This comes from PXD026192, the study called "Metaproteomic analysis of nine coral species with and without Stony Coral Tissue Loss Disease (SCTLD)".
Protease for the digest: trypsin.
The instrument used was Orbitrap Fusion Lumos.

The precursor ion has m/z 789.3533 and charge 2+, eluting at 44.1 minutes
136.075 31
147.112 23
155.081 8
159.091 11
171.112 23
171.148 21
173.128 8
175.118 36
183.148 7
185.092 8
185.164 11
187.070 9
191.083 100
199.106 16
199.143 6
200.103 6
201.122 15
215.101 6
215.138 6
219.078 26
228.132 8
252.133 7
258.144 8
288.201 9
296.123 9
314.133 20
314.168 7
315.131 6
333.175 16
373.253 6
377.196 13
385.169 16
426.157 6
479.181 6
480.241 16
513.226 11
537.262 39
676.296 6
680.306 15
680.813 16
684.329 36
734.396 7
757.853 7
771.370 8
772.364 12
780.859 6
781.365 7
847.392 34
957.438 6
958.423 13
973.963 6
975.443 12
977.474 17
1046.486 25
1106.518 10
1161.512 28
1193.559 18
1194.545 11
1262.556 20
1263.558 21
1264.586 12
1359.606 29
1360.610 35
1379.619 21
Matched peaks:
* 147.112 = y1
* 333.175 = y3
* 480.241 = y4
* 537.262 = y5
* 684.329 = y6
* 847.392 = y7
* 975.443 = y8
* 1046.486 = y9
* 1161.512 = y10
* 1262.556 = y11
* 1359.606 = y12
* 680.306 = y12 2+
* 219.078 = b2
* 258.144 = y2-H2O
* 957.438 = y8-H2O
* 958.423 = y8-NH3
* 155.081 = b2-CH4SO
* 252.133 = b3-CH4SO
* 191.083 = a2
* 171.112 = int(PT-CO)
* 187.070 = int(N[Deamidated]A)
* 199.106 = int(PT)
* 200.103 = int(AQ)
* 296.123 = int(PTN[Deamidated]-H2O)
* 314.133 = int(PTN[Deamidated])
* 385.169 = int(APTN[Deamidated])
* 513.226 = int(PTN[Deamidated]AQ)
* 136.075 = immonium Y
* 680.813 = y12 2+ 13C
* 1263.558 = y11 13C
* 1360.610 = y12 13C
Putative peptide: M[Oxidation]APTN[Deamidated]AQYFGFGEK (near certain)
Modifications: oxidation on M1 and deamidation on N5; Monoisotopic mass: 1576.6868 Da; Error: +3.3 ppm; Cleavages seen: 11 of 13